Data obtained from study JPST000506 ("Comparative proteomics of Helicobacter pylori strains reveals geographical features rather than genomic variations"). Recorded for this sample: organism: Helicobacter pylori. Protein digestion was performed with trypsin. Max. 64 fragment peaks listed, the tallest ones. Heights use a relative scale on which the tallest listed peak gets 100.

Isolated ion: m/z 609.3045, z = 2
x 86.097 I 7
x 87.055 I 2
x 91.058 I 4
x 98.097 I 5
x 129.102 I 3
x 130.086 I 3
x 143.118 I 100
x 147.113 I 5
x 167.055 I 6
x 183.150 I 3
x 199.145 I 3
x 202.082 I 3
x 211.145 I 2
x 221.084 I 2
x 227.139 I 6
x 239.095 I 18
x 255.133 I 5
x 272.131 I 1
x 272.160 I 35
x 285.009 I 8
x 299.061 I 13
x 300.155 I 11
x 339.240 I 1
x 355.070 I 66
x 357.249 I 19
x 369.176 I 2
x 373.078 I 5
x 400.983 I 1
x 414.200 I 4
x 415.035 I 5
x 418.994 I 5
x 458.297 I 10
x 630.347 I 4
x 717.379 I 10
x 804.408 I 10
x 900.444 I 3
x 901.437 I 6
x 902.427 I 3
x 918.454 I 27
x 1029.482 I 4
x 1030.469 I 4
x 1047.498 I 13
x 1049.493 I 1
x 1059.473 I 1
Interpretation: [+57.0215]-LENSSGDTPIK - 0.80
Precursor neutral mass: 1216.594 Da
Labelled peaks:
mz,ion
143.118,a1
272.160,a2
918.454,y9
357.249,y3
1047.498,y10
300.155,b2
804.408,y8
717.379,y7
458.297,y4
86.097,imm L/I
901.437,y9-NH3
147.113,y1
630.347,y6
1030.469,y10-NH3
414.200,b3
1029.482,y10-H2O
183.150,int(PI-CO)
129.102,y1-H2O
900.444,y9-H2O
202.082,int(NS)
130.086,y1-NH3
87.055,imm N
211.145,int(PI)
339.240,y3-H2O